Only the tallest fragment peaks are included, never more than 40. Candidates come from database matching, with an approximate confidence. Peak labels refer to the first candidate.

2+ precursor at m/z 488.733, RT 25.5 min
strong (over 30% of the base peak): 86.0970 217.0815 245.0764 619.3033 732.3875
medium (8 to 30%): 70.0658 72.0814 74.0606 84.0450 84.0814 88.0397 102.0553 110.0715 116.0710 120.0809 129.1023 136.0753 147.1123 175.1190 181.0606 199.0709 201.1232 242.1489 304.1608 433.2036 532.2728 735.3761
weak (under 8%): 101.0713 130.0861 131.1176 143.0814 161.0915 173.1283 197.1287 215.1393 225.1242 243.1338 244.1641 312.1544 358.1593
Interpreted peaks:
175.1190 y1 +R
304.1608 y2 +E
433.2036 y3 +E
532.2728 y4 +V
619.3033 y5 +S
732.3875 y6 +L
245.0764 b2 +DE
358.1593 b3 +L
88.0397 a1
217.0815 a2
173.1283 LS-CO internal
201.1232 LS internal
215.1393 EL-CO internal
225.1242 EL-H2O internal
243.1338 EL internal
72.0814 imm V
84.0450 imm E-H2O
86.0970 imm L/I
102.0553 imm E
Possible sequences:
- DELSVEER | 99%
Elemental formula: C39H65N11O18; Theoretical neutral mass: 975.4509 Da; Intensity explained: 74%; Backbone bonds with an ion: 6 of 7

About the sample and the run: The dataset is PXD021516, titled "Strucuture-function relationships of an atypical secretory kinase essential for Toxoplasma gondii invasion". Species sampled: Toxoplasma gondii GT1. Protein cleavage by trypsin. Analysis was carried out on Q Exactive Plus.